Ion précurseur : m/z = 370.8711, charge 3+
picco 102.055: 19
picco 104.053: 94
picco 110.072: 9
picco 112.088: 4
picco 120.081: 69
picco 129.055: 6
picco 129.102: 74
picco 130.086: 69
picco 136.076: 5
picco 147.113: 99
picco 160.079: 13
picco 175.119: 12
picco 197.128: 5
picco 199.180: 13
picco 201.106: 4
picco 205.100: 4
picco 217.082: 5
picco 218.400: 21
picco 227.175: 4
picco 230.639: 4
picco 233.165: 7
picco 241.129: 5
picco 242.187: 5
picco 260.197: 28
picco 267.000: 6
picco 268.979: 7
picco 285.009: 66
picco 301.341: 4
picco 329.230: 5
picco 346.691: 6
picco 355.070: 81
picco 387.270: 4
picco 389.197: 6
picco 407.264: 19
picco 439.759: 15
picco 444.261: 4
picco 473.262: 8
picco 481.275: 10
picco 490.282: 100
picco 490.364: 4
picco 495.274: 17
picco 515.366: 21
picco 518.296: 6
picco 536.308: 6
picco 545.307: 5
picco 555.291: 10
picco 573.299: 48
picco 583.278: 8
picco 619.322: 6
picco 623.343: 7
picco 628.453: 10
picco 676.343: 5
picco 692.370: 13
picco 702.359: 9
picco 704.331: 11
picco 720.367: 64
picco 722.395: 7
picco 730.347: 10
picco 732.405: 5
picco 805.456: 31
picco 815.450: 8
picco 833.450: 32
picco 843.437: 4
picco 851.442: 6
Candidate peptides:
1. MTRVSEFLK	secure, 99%
Mods: none; Formula: C49H83N13O14S; Intensity explained: 50%; Protein match: Clathrin coat assembly protein AP180 (Snap91, Q61548); Position in protein: 244-252; Observed mass: 1109.591 Da
Assignments:
147.11 → y1 +K
260.20 → y2 +L
407.26 → y3 +F
536.31 → y4 +E
623.34 → y5 +S
439.76 → y7 2+ +RV
490.28 → y8 2+ +T
389.20 → b3 +MTR
129.10 → y1-H2O
130.09 → y1-NH3
242.19 → y2-H2O
518.30 → y4-H2O
481.28 → y8-H2O 2+
205.10 → a2
217.08 → internal SE
102.06 → immonium E
104.05 → immonium M
112.09 → immonium R-NH3
120.08 → immonium F

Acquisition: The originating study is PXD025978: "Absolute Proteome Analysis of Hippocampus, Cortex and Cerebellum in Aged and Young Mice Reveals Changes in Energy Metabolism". The biological source of the sample is Mus musculus. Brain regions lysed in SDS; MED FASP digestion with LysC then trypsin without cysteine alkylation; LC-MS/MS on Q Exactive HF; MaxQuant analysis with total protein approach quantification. Conditions of this sample: strain: C57BL/10J; extract: SDS lysate, MED FASP LysC and trypsin digest. Digest: trypsin. Fragmentation: HCD; instrument: Q Exactive HF.